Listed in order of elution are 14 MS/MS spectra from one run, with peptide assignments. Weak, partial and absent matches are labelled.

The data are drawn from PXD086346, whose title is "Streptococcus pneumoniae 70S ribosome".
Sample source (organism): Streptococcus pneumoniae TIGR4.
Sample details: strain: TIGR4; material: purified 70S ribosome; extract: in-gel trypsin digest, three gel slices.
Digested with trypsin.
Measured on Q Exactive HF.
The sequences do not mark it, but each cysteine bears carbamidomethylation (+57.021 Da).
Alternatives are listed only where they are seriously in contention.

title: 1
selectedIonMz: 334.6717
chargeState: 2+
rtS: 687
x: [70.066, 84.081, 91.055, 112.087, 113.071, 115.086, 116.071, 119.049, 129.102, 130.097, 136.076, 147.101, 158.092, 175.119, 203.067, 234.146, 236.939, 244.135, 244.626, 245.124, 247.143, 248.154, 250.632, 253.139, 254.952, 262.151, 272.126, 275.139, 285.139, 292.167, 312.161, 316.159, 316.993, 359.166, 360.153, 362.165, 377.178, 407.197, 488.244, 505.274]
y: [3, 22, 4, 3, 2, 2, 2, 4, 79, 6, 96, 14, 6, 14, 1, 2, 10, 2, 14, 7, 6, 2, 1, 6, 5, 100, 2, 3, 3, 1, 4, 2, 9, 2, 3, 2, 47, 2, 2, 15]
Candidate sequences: no peptide assigned

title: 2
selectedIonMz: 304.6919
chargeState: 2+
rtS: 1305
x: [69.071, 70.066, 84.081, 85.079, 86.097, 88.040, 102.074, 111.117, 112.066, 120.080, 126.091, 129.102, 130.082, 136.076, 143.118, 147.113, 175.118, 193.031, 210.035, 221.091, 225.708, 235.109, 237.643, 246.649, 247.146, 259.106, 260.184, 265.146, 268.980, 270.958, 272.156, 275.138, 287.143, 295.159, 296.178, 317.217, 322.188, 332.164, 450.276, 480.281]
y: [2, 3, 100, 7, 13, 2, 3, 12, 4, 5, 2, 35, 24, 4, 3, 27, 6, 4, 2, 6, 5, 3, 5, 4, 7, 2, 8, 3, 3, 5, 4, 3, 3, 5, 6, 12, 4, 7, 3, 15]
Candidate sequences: no peptide assigned

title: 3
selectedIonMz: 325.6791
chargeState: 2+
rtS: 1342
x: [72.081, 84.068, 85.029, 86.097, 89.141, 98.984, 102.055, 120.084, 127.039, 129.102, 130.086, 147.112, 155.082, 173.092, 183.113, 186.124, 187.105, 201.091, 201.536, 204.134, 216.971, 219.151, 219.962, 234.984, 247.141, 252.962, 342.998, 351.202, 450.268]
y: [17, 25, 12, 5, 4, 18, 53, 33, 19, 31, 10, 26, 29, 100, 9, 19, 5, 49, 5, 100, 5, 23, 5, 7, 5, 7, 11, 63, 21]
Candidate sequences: unassigned

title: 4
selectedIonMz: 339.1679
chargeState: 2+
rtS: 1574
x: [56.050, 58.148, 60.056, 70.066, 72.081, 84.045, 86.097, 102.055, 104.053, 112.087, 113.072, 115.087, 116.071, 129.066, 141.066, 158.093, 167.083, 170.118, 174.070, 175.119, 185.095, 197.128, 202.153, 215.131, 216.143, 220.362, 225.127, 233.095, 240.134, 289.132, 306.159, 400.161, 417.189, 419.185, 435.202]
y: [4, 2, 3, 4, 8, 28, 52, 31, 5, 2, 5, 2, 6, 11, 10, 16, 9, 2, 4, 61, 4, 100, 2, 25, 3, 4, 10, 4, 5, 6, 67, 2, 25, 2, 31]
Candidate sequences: unidentified

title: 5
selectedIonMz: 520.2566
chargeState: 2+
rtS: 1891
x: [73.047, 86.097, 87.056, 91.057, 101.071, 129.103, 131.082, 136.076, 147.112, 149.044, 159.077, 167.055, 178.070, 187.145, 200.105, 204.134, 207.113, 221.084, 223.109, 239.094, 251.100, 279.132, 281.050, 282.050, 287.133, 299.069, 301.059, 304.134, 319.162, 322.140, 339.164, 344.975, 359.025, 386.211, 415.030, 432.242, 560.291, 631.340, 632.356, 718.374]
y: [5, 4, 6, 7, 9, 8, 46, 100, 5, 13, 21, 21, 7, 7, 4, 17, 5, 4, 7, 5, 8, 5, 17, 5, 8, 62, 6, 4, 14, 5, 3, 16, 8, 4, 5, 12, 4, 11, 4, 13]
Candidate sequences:
1. FSSLASDQGK - 45%
Assigned peaks:
m/z 86.097: L/I immonium
m/z 101.071: Q immonium
m/z 129.103: y1-H2O+
m/z 147.112: y1+
m/z 204.134: y2+
m/z 207.113: a2+
m/z 304.134: b3-H2O+
m/z 322.140: b3+
m/z 718.374: y7+

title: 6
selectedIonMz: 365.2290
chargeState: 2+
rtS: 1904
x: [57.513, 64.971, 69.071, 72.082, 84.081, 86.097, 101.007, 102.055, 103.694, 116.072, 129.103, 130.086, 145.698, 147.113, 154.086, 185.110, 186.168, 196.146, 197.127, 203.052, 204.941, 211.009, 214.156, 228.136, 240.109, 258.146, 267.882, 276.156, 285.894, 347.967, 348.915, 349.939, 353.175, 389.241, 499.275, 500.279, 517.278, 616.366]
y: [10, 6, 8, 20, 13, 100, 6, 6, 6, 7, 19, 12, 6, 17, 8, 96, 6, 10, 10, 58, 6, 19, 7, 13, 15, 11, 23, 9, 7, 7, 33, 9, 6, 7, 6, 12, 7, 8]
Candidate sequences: no reliable match

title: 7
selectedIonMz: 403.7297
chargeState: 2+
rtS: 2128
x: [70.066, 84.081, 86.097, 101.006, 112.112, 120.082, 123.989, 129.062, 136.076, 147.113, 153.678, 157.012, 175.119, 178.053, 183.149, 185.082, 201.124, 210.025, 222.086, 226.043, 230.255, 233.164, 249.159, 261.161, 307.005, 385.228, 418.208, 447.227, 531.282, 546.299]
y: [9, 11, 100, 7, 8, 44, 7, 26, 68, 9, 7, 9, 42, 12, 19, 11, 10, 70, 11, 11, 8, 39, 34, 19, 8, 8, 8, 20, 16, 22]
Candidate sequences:
1. IFVTGNR - 30%
Assigned peaks:
m/z 86.097: L/I immonium
m/z 120.082: F immonium
m/z 175.119: y1+
m/z 201.124: int VT
m/z 233.164: a2+
m/z 261.161: b2+
m/z 447.227: y4+
m/z 546.299: y5+

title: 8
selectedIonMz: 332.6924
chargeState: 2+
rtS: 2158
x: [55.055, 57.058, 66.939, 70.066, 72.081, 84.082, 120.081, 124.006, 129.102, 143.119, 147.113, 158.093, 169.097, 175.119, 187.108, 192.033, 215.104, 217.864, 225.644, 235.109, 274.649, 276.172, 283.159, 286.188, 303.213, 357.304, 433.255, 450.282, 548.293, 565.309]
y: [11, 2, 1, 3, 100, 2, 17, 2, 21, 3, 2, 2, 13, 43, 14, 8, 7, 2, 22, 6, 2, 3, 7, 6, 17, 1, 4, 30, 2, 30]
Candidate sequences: no peptide assigned

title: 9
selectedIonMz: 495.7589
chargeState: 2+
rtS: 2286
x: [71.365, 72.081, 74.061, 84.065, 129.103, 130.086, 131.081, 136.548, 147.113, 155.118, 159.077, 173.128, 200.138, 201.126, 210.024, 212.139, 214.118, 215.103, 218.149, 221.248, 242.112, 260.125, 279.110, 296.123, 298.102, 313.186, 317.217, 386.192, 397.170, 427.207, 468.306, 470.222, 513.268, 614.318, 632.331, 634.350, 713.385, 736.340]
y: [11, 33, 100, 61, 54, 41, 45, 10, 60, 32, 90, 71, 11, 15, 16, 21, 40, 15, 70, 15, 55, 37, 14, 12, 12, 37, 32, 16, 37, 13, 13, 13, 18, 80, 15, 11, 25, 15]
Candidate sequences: no reliable match

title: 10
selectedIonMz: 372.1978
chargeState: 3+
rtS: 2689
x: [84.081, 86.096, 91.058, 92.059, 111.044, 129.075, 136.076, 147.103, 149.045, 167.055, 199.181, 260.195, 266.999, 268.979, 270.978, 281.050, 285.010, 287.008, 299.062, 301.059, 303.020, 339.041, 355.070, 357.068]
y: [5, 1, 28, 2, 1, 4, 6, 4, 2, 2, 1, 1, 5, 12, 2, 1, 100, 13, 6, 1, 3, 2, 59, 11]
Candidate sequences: unknown

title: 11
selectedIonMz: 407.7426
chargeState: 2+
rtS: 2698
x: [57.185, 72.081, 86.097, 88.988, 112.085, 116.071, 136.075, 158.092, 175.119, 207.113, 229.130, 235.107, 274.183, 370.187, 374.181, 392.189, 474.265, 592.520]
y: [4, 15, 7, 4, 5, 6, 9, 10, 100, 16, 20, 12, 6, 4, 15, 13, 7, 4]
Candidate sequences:
1. VAGIAEVR - 60%
Assigned peaks:
m/z 72.081: V immonium
m/z 86.097: L/I immonium
m/z 112.085: R-NH3 immonium
m/z 158.092: y1-NH3+
m/z 175.119: y1+
m/z 274.183: y2+
m/z 474.265: y4+

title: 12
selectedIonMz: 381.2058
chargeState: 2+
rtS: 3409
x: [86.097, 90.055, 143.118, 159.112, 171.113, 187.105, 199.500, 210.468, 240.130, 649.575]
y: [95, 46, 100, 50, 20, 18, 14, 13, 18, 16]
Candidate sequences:
1. GISVSDLA - 40%
Assigned peaks:
m/z 86.097: L/I immonium
m/z 90.055: y1+
m/z 143.118: a2+
m/z 171.113: b2+
m/z 240.130: b3-H2O+

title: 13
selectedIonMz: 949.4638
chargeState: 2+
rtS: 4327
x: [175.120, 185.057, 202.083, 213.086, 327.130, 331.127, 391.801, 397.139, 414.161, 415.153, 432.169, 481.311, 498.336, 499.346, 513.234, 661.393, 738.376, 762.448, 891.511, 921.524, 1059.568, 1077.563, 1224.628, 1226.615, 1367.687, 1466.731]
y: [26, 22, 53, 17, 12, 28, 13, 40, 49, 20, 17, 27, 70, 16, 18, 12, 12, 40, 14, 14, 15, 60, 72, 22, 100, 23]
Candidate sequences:
1. QSESVDFDDLIM[Oxidation]LTLR - 90%
Assigned peaks:
m/z 175.120: y1+
m/z 327.130: b3-H2O+
m/z 414.161: b4-H2O+
m/z 415.153: b4-NH3+
m/z 432.169: b4+
m/z 513.234: b5-H2O+
m/z 762.448: y6+
m/z 1367.687: y11+
m/z 1466.731: y12+

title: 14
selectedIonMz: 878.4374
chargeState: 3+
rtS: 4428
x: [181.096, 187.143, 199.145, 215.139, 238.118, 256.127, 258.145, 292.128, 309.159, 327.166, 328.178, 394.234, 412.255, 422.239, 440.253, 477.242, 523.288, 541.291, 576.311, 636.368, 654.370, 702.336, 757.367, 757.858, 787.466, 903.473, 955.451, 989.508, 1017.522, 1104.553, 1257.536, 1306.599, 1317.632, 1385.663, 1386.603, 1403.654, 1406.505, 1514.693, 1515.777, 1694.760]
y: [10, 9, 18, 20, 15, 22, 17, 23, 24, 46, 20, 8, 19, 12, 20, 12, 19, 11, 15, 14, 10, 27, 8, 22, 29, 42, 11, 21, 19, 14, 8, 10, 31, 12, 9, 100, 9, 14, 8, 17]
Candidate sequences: no peptide assigned